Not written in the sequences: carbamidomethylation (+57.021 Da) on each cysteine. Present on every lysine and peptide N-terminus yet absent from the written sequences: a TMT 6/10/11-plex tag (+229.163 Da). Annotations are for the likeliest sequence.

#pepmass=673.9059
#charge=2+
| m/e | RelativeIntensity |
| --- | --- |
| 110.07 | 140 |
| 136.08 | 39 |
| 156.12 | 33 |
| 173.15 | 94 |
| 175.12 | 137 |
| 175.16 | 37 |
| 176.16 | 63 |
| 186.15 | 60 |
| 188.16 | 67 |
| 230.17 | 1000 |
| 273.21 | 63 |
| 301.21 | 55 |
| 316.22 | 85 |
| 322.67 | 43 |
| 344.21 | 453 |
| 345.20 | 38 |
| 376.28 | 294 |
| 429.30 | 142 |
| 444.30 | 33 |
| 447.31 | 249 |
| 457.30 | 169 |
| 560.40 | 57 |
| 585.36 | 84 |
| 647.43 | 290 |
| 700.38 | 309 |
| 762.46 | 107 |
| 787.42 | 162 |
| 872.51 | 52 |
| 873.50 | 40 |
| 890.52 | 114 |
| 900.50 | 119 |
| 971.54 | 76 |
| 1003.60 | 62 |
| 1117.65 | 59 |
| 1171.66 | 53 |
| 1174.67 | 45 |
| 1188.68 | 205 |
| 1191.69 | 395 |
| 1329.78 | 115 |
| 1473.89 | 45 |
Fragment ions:
230.17,intact tag
316.22,a1
344.21,b1
376.28,y1
429.30,a2
447.31,y2
457.30,b2
560.40,y3
585.36,b3
647.43,y4
700.38,b4
762.46,y5
787.42,b5
872.51,y6-H2O
873.50,y6-NH3
890.52,y6
900.50,b6
971.54,b7
1003.60,y7
Best hit: NIQDSIAK [near certain, 99%]
Modified residues: only the fixed ones
Elemental formula: C53[13C]8H105N13[15N]2O18
Monoisotopic mass: 1345.7971 Da
Error: +0.1 ppm
Explained intensity: 68%
Bonds covered: 7 of 7
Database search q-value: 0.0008
From protein: Nesprin-2 (SYNE2, Q8WXH0)
Position in protein: 1263-1270
Species: Homo sapiens

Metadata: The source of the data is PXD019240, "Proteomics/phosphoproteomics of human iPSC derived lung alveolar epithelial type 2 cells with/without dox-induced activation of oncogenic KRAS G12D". Origin (species): Homo sapiens. Experimental condition: strain: iPSC line with NKX2-1 GFP and SFTPC tdTomato reporters; material: iPSC-derived alveolar epithelial type 2 cells; genotype: doxycycline-inducible KRAS G12D in AAVS1; extract: whole proteome; tmt mix: doxycycline vs vehicle. Digestion was done with trypsin. Acquisition was done on Q Exactive HF-X. Charge deconvolution was applied to those fragments whose charge was readable.